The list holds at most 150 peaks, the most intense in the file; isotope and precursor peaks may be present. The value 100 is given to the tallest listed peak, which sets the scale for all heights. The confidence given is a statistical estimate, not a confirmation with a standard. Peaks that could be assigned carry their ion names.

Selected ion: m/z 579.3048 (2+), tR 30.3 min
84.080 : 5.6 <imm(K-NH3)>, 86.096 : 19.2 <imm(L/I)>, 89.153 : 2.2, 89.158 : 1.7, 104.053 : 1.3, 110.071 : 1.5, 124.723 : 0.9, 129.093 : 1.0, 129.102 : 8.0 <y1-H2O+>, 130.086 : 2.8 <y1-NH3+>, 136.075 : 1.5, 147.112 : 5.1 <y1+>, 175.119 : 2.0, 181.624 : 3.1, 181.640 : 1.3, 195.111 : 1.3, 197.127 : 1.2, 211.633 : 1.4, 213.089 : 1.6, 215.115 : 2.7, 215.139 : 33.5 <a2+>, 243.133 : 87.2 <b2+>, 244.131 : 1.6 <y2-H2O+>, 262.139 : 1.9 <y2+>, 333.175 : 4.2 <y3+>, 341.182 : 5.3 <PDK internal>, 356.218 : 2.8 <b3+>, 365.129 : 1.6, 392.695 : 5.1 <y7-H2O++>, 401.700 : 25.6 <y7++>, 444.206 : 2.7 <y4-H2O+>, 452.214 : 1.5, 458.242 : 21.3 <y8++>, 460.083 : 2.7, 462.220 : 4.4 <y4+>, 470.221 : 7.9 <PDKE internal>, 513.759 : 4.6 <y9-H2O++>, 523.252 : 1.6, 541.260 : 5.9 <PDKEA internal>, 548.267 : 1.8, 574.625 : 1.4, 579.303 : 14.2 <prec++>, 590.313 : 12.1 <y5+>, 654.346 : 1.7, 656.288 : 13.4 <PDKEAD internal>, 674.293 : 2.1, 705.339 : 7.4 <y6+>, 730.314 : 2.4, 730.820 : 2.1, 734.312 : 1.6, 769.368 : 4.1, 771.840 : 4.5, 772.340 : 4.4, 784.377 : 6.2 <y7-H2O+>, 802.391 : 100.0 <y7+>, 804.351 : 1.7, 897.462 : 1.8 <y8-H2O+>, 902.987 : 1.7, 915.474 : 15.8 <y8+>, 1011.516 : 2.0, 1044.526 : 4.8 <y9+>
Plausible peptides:
#1 LEIPDKEADK (0.99)
Matched intensity: 87% | Backbone bonds with an ion: 9 of 9

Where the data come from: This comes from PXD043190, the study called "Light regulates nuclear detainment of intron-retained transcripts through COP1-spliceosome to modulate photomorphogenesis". Sample: Arabidopsis thaliana. Recorded for this sample: genotype: DCS2 overexpression (YFP tag); treatment: immunoprecipitation bait DCS2 (YFP tag). Digested with trypsin. Instrument used: Orbitrap Fusion. Fragmentation used: HCD.